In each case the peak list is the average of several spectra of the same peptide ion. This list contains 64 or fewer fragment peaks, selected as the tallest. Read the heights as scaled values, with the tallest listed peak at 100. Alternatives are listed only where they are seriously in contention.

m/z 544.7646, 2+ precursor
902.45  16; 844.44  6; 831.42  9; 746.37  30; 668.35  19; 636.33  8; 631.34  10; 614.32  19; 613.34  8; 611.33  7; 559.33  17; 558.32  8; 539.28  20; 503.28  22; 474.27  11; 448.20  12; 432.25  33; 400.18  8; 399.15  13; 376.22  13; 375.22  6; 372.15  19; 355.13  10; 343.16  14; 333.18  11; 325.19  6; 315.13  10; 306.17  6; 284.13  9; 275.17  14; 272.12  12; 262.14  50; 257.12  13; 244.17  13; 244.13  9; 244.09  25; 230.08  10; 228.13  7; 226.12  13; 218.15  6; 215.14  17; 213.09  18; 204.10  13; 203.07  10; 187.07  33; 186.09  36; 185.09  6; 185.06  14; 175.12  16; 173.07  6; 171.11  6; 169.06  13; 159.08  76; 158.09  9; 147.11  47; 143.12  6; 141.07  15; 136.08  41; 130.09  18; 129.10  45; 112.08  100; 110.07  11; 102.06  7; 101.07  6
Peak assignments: immonium Q 101.07, y1-H2O 129.10, y1-NH3 130.09, y1 147.11, a2 159.08, b2-H2O 169.06, b2 187.07, y2-H2O 244.13, QAG internal 257.12, y2 262.14, DQA internal 315.13, b3 343.16, DQAG internal 372.15, y3 375.22, K[+27.9949]DQ internal 400.18, y4 432.25, y5 503.28, y6-H2O 613.34, y6-NH3 614.32, y6 631.34, y7 746.37, y8 902.45
Best hit: DAK[+27.9949]DQAGIDK [secure, 99%]
Modifications: formylation on K3; Share of listed intensity explained: 45%; Backbone bonds with an ion: 8 of 9; Species: Escherichia coli; Residues the ladder does not order: D1-A2

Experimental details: The origin of the sample is Escherichia coli. Fragmentation was carried out by HCD.